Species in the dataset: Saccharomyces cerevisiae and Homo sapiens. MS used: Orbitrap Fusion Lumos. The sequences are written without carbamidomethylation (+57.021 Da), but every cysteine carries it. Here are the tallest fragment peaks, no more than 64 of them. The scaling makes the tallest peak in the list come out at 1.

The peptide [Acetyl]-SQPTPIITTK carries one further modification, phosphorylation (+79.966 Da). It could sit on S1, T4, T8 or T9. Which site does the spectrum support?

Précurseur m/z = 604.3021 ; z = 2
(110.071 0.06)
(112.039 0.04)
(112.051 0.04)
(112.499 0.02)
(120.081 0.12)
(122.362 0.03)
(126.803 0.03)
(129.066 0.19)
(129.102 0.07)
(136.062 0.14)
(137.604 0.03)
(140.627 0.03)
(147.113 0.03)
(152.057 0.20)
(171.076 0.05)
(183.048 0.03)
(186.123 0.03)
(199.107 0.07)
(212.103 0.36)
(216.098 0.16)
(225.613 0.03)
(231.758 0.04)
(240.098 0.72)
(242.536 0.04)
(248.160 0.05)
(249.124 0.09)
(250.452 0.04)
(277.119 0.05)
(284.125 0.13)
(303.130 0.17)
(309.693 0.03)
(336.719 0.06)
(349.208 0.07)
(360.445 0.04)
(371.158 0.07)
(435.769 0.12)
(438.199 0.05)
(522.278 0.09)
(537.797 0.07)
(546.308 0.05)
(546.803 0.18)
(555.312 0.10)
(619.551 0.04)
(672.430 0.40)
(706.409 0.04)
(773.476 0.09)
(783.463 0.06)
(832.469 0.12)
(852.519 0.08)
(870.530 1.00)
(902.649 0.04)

S1 is the site: [Acetyl]-S[Phospho]QPTPIITTK. There is a fit between y(8)++ at 435.769, y(7) at 773.476 and y(8) at 870.530 and S1, and none between y(8)++ at 435.769, y(7) at 773.476 and y(8) at 870.530 and T4. Take y(8)++ at 435.769, y(6) at 672.430 and y(8) at 870.530: this evidence fits S1 and not T8. It is S1, and not T9, that fits y(8)++ at 435.769, y(6) at 672.430 and y(8) at 870.530.

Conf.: 99%
Matched peaks: 129.10 [y(1)-H2O] | 147.11 [y(1)] | 199.11 [int. PT] | 240.10 [b(2)-H3PO4] | 248.16 [y(2)] | 336.72 [y(6)++] | 349.21 [y(3)] | 435.77 [y(8)++] | 438.20 [b(4)-H3PO4] | 555.31 [precursor-H3PO4++] | 672.43 [y(6)] | 773.48 [y(7)] | 852.52 [y(8)-H2O] | 870.53 [y(8)]